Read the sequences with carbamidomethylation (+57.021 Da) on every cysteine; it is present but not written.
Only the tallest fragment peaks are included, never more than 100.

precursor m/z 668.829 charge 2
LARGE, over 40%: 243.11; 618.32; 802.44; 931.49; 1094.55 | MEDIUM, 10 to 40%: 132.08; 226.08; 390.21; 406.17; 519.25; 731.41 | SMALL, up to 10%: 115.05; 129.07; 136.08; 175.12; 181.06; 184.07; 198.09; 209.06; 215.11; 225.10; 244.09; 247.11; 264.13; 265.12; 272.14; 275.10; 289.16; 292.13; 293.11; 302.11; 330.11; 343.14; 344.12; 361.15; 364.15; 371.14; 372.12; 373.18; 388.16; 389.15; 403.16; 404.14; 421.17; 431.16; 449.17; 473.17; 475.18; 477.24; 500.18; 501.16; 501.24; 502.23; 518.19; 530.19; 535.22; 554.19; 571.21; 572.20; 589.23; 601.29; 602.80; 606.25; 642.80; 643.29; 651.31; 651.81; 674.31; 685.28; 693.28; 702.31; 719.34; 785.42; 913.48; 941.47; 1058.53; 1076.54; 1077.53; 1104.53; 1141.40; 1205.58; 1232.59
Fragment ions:
175.12 y1
289.16 y2
390.21 y3
519.25 y4
618.32 y5
731.41 y6
802.44 y7
931.49 y8
1094.55 y9
243.11 b2
406.17 b3
535.22 b4
606.25 b5
719.34 b6
272.14 y2-NH3
373.18 y3-NH3
501.24 y4-H2O
502.23 y4-NH3
601.29 y5-NH3
785.42 y7-NH3
913.48 y8-H2O
1076.54 y9-H2O
1077.53 y9-NH3
1205.58 y10-NH3
602.80 y10-H2O++
225.10 b2-H2O
226.08 b2-NH3
388.16 b3-H2O
389.15 b3-NH3
518.19 b4-NH3
589.23 b5-NH3
702.31 b6-NH3
215.11 a2
264.13 int. QY-CO
265.12 int. YE-CO
275.10 int. YE-H2O
292.13 int. QY
293.11 int. YE
364.15 int. YEA
403.16 int. QYE-H2O
421.17 int. QYE
477.24 int. YEAL
136.08 imm Y
Candidates:
1. NQYEALVETNR (99%)
Modified residues: none; Molecular formula: C56H89N17O21; Explained intensity: 81%; Backbone bonds with an ion: 9 of 10; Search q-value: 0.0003; From protein: Keratin, type I cuticular Ha3-II (KRT33B, Q14525); Residues: 230-240; Protein's organism: Homo sapiens; Observed mass: 1335.643 Da

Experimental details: Species sampled: Homo sapiens. Sample details: material: laser-microdissected glomeruli from FFPE kidney allograft biopsy. Proteolytic enzyme: trypsin. Spectra were acquired on Orbitrap Fusion Lumos.